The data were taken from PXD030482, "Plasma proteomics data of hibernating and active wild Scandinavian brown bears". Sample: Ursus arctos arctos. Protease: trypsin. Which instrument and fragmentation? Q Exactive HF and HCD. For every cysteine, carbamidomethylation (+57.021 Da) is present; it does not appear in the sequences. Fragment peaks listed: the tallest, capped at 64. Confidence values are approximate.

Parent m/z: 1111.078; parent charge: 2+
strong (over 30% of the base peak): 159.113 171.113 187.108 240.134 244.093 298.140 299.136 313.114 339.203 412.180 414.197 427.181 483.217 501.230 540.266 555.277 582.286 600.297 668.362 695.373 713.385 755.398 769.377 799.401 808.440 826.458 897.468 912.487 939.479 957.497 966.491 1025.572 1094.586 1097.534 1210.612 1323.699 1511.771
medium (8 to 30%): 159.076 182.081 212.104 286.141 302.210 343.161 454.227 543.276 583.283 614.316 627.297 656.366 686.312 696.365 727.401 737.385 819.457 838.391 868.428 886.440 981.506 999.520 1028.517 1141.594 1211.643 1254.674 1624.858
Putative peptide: AVDQSVLLMKPEAELSAASVY
Conf.: 99%
Modifications: none; Theoretical neutral mass: 2220.1348 Da; Share of listed intensity explained: 38%; Cleavages seen: 11 of 20; Precursor neutral mass: 2220.141 Da; Termini: one end was not made by the enzyme
Ion assignments: y1 182.081; b2 171.113; b3 286.141; b4 414.197; b5 501.230; b6 600.297; b7 713.385; b8 826.458; b9 957.497; b14 1511.771; b15 1624.858; b5-H2O 483.217; b6-H2O 582.286; b7-H2O 695.373; b7-NH3 696.365; internal PEA 298.140; internal VDQ 343.161; internal PEAE 427.181; internal PEAEL 540.266; internal PEAELS 627.297